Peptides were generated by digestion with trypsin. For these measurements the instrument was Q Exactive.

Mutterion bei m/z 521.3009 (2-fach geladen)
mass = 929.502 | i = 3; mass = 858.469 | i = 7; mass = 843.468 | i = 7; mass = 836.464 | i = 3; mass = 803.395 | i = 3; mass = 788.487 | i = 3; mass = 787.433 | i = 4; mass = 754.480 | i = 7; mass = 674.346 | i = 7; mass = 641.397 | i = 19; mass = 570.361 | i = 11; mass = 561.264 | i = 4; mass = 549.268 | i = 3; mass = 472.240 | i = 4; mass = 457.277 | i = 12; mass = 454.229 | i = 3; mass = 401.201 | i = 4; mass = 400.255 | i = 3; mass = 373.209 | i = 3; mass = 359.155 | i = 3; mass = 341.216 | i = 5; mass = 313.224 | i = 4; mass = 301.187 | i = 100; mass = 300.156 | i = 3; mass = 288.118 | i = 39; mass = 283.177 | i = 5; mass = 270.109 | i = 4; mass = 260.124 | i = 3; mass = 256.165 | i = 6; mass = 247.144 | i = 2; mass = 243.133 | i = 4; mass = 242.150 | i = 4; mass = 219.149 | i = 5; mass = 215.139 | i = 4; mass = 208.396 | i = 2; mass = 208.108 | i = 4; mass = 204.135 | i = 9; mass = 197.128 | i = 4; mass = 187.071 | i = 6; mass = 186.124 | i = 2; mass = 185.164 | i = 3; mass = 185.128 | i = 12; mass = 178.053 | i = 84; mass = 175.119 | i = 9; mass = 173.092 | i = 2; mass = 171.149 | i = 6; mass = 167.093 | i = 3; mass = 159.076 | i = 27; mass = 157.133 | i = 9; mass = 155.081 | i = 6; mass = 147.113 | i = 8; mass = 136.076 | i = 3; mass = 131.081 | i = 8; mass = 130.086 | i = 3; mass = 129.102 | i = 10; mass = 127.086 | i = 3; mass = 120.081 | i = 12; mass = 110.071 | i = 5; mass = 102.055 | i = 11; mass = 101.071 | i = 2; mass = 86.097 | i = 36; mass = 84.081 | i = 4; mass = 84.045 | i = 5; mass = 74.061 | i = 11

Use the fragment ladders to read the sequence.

From precursor m/z 521.3009 and charge 2+, the neutral mass comes to 1040.587 Da.

y series, read from the C-terminus, beginning at water plus a proton (19.018):
y1 147.113: +128.095 = K
y2 204.135: +57.022 = G
y3 301.187: +97.052 = P
y4 400.255: +99.068 = V
y5 457.277: +57.022 = G
y6 570.361: +113.084 = L/I
y7 641.397: +71.036 = A
y8 754.480: +113.083 = L/I
From the last y ion to the whole peptide (MH+): 287.11 = maybe T + W; order not shown

From the N-terminus, the b series, with one proton (1.007) as its origin:
b2 159.076: +158.069 = maybe A + S, or G + T; order not shown
b3 288.118: +129.042 = E
b4 401.201: +113.083 = L/I
b5 472.240: +71.039 = A

The steps fix [gap 158.069]ELALGVPGK, where a mass stands for residues that they leave open. Each L may be isoleucine.

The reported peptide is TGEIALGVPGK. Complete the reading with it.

Gap 158.069 -> TG (158.069)
The peptide's calculated mass is 1040.587 Da.

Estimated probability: 99%
Interpreted peaks:
  301.19 y3
  288.12 b3
  86.10 immonium L/I
  159.08 b2
  641.40 y7
  457.28 y5
  185.13 internal-IA
  570.36 y6
  74.06 a1
  102.06 immonium E
  129.10 y1-H2O
  157.13 internal-IA-CO
  204.14 y2
  147.11 y1
  131.08 a2
  754.48 y8
  187.07 internal-GE
  155.08 internal-PG
  84.05 immonium E-H2O
  283.18 y3-H2O
  341.22 internal-ALGV
  215.14 internal-EI-CO
  472.24 b5
  197.13 internal-VP
  270.11 b3-H2O
  242.15 internal-ALG
  84.08 immonium K-NH3
  401.20 b4
  243.13 internal-EI
  300.16 internal-GEI
  373.21 a4
  260.12 a3
  454.23 b5-H2O
  130.09 y1-NH3
  400.26 y4
  127.09 internal-PG-CO
  186.12 y2-H2O